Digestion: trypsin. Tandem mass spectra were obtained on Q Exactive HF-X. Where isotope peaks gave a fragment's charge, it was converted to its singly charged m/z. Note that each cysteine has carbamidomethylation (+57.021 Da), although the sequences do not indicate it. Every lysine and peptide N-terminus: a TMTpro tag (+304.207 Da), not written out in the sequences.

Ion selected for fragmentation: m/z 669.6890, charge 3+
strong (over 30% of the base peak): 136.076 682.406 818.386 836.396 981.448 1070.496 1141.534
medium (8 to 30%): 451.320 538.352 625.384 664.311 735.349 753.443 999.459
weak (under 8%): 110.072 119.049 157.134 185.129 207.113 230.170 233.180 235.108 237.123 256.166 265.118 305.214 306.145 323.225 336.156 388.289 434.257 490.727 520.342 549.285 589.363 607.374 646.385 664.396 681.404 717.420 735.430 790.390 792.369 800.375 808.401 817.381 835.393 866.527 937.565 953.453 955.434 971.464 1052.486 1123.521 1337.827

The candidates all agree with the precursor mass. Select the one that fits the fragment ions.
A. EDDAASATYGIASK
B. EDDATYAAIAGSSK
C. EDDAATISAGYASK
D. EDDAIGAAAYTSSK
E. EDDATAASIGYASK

B

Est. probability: 99%
Peak assignments: 136.076 -> Imm-Y; 818.386 -> b5-H2O; 981.448 -> b6-H2O; 836.396 -> b5; 682.406 -> y4; 1070.496 -> b7; 1141.534 -> b8; 753.443 -> y5; 999.459 -> b6; 451.320 -> y1; 538.352 -> y2; 735.349 -> b4; 625.384 -> y3; 664.311 -> b3; 664.396 -> y4-H2O; 735.430 -> y5-H2O; 235.108 -> int YA; 157.134 -> int AI-CO; 866.527 -> y6; 185.129 -> int AI; 305.214 -> tag ion; 1052.486 -> b7-H2O; 971.464 -> a6; 808.401 -> a5; 306.145 -> int YAA; 549.285 -> b2; 207.113 -> int YA-CO; 520.342 -> y2-H2O; 937.565 -> y7; 336.156 -> int ATY; 434.257 -> b1; 1123.521 -> b8-H2O; 237.123 -> int TY-CO; 256.166 -> int AAI; 265.118 -> int TY; 607.374 -> y3-H2O